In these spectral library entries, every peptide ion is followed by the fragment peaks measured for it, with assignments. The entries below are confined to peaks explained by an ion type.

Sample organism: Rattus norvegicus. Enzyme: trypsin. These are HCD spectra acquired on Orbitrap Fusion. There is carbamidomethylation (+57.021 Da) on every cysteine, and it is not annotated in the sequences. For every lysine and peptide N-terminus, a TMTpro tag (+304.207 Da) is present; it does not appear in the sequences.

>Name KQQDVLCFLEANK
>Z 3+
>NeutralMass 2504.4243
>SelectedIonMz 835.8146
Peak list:
(120.081, 16) "Imm-F"
(305.214, 37) "whole tag"
(421.191, 6) "LCF internal"
(451.320, 55) "y1"
(497.319, 4) "b3(2+)"
(554.834, 100) "b4(2+)"
(565.363, 21) "y2"
(604.368, 41) "b5(2+)"
(636.400, 27) "y3"
(660.910, 35) "b6(2+)"
(732.412, 4) "b7-17(2+)"
(737.515, 7) "b1"
(740.925, 32) "b7(2+)"
(765.442, 25) "y4"
(814.460, 11) "b8(2+)"
(871.001, 5) "b9(2+)"
(878.528, 14) "y5"
(935.522, 5) "b10(2+)"
(1025.594, 7) "y6"
(1108.661, 7) "b4"
(1185.624, 6) "y7"
(1298.717, 4) "y8"
(1320.819, 4) "b6"
ID confidence: high

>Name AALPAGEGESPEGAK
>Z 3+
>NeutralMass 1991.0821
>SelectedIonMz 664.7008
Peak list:
(157.097, 6) "SP-28 internal"
(159.076, 4) "GE-28 internal"
(169.097, 5) "PA internal"
(185.092, 6) "SP internal"
(187.071, 16) "GE internal"
(199.071, 3) "ES-18 internal"
(199.108, 17) "PE-28 internal"
(217.082, 2) "ES internal"
(226.118, 11) "PAG internal"
(227.103, 14) "PE internal"
(244.093, 6) "GEG internal"
(256.093, 3) "GES-18 internal"
(274.103, 5) "GES internal"
(284.124, 10) "PEG internal"
(305.214, 12) "whole tag"
(348.256, 4) "a1"
(355.161, 13) "PAGE internal"
(376.251, 15) "b1"
(394.235, 4) "y5-18(2+)"
(403.240, 21) "y5(2+)"
(412.183, 3) "PAGEG internal"
(419.294, 3) "a2"
(446.756, 3) "y6(2+)"
(447.288, 47) "b2"
(451.320, 36) "y1"
(522.357, 15) "y2"
(532.378, 10) "a3"
(541.225, 5) "PAGEGE internal"
(560.372, 100) "b3"
(579.378, 49) "y3"
(657.424, 3) "b4"
(690.410, 4) "y4-18"
(700.467, 4) "a5"
(708.421, 17) "y4"
(728.462, 19) "b5"
(785.484, 9) "b6"
(805.473, 30) "y5"
(892.506, 5) "y6"
(914.526, 9) "b7"
(971.548, 3) "b8"
(1100.589, 6) "b9"
ID confidence: high

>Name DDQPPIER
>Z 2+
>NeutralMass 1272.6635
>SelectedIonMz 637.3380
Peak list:
(158.092, 5) "y1-17"
(175.119, 54) "y1"
(183.149, 8) "PI-28 internal"
(211.144, 2) "PI internal"
(226.119, 2) "QP internal"
(287.135, 4) "y2-17"
(304.162, 4) "y2"
(305.214, 3) "whole tag"
(308.197, 10) "PPI internal"
(340.187, 4) "PIE internal"
(420.241, 12) "b1"
(437.240, 13) "PPIE internal"
(497.272, 8) "y4-17"
(514.298, 12) "y4"
(535.268, 42) "b2"
(594.324, 27) "y5-17"
(611.351, 46) "y5"
(635.331, 7) "a3"
(646.299, 3) "b3-17"
(663.327, 54) "b3"
(721.399, 15) "y6-18"
(722.383, 25) "y6-17"
(739.410, 100) "y6"
(760.379, 6) "b4"
(854.437, 35) "y7"
ID confidence: high

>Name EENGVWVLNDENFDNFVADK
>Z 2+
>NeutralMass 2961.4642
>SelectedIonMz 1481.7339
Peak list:
(120.081, 4) "Imm-F"
(159.091, 7) "Imm-W"
(230.077, 4) "ND internal"
(305.214, 34) "whole tag"
(406.262, 17) "a1"
(434.257, 35) "b1"
(442.244, 3) "GVWV internal"
(451.320, 100) "y1"
(535.305, 9) "a2"
(563.299, 26) "b2"
(566.346, 35) "y2"
(637.383, 62) "y3"
(649.347, 10) "a3"
(677.342, 31) "b3"
(706.367, 6) "a4"
(734.364, 52) "b4"
(736.452, 24) "y4"
(805.437, 48) "a5"
(833.432, 90) "b5"
(883.519, 12) "y5"
(991.516, 10) "a6"
(997.562, 12) "y6"
(1002.490, 4) "b6-17"
(1019.511, 44) "b6"
(1090.588, 6) "a7"
(1101.557, 4) "b7-17"
(1102.558, 4) "b7-17 isotope"
(1112.588, 5) "y7"
(1113.596, 5) "y7 isotope"
(1118.579, 24) "b7"
(1231.660, 7) "b8"
(1373.698, 5) "y9"
ID confidence: high

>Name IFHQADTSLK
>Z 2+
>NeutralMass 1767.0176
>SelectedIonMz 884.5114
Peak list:
(266.124, 7) "HQ internal"
(285.135, 15) "FH internal"
(305.214, 57) "whole tag"
(390.304, 45) "a1"
(413.193, 9) "FHQ internal"
(418.298, 100) "b1"
(433.309, 23) "y1-18"
(451.320, 66) "y1"
(452.189, 5) "HQAD internal"
(537.372, 7) "a2"
(564.404, 16) "y2"
(565.367, 50) "b2"
(651.436, 18) "y3"
(674.430, 22) "a3"
(702.425, 42) "b3"
(752.483, 37) "y4"
(802.490, 9) "a4"
(830.484, 29) "b4"
(867.509, 15) "y5"
(876.006, 6) "parent-17(2+)"
(901.520, 11) "b5"
(938.547, 26) "y6"
(1016.548, 30) "b6"
(1066.606, 15) "y7"
(1099.584, 6) "b7-18"
(1117.593, 6) "b7"
(1186.617, 5) "b8-18"
(1203.665, 17) "y8"
(1204.634, 9) "b8"
(1350.734, 12) "y9"
ID confidence: high